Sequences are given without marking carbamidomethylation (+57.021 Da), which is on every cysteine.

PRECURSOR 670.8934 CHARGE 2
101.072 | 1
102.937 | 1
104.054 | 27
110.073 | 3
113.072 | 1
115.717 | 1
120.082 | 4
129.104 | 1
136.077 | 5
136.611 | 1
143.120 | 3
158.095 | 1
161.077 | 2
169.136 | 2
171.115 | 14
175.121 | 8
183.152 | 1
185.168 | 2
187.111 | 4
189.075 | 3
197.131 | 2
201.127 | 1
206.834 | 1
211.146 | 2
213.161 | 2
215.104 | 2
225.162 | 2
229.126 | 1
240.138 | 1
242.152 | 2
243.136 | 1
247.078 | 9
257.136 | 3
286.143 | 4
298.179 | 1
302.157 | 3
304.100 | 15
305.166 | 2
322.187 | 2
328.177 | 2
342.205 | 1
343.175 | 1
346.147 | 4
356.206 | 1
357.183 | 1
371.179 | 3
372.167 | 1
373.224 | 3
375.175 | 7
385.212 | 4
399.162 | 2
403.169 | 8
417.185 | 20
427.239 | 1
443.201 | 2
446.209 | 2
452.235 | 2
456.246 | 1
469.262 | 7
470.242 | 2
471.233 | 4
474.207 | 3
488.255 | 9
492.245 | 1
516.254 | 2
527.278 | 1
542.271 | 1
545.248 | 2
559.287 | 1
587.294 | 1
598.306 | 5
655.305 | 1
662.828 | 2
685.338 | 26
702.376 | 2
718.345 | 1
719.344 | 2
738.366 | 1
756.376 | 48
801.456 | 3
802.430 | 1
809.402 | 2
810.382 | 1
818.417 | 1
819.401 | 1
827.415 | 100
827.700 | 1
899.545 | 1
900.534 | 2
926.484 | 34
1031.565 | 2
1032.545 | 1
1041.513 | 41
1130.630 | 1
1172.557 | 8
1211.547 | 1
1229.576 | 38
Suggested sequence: IPVMVVTLDPTR (tentative)
Neutral mass: 1339.772 Da
Annotation:
104.054: M immonium
158.095: y1-NH3
175.121: y1
183.152: a2
211.146: b2
343.175: y6-NH3++
373.224: y3
470.242: y4-H2O
471.233: y4-NH3
488.255: y4
702.376: y6
801.456: y7
900.534: y8
1031.565: y9
1130.630: y10

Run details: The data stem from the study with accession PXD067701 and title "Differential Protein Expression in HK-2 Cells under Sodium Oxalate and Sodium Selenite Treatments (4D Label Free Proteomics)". Taxonomy: Homo sapiens. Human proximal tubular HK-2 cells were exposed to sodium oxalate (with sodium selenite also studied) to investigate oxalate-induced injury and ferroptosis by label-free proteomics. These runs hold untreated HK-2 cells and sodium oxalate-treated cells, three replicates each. The sample: strain: HK-2; material: cells. Digest: trypsin. Recorded with HCD fragmentation (instrument: Q Exactive).